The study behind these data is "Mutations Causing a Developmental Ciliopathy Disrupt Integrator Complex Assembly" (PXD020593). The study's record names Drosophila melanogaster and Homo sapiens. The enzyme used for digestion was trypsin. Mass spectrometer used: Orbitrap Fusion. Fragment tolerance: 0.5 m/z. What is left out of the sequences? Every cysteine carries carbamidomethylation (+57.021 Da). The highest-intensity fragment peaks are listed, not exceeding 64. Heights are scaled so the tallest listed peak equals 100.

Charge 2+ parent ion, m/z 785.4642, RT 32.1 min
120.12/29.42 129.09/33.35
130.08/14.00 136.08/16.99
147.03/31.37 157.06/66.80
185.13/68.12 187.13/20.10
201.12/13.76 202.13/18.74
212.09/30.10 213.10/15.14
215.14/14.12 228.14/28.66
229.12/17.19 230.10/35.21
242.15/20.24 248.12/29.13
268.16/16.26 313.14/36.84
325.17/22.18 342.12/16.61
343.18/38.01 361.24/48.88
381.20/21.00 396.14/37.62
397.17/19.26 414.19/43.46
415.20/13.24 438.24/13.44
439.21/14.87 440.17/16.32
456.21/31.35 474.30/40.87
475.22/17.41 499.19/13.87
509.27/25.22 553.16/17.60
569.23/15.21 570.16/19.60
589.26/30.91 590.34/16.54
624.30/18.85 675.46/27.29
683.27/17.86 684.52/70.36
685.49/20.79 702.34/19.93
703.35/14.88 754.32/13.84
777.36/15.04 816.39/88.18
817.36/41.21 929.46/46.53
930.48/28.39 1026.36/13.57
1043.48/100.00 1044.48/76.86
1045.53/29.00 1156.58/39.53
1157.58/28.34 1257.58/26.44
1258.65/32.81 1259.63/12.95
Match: ALQTLNINLDILTK (firm)
Elemental formula: C70H124N18O22
Error: +0.1 ppm
Explained intensity: 61%
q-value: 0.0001
Protein match: Transcription elongation factor S-II (TfIIS, P20232)
Position in protein: 33-46
Species: Drosophila melanogaster
Measured neutral mass: 1568.914 Da
Labelled peaks:
- 147.03: y1
- 248.12: y2
- 361.24: y3
- 474.30: y4
- 589.26: y5
- 702.34: y6
- 816.39: y7
- 929.46: y8
- 1043.48: y9
- 1156.58: y10
- 1257.58: y11
- 185.13: b2
- 313.14: b3
- 414.19: b4
- 754.32: b7
- 129.09: y1-H2O
- 230.10: y2-H2O
- 343.18: y3-H2O
- 396.14: b4-H2O
- 509.27: b5-H2O
- 624.30: b6-NH3
- 157.06: a2
- 499.19: a5
- 415.20: b4 13C
- 475.22: y4 13C
- 817.36: y7 13C
- 930.48: y8 13C
- 1044.48: y9 13C
- 1157.58: y10 13C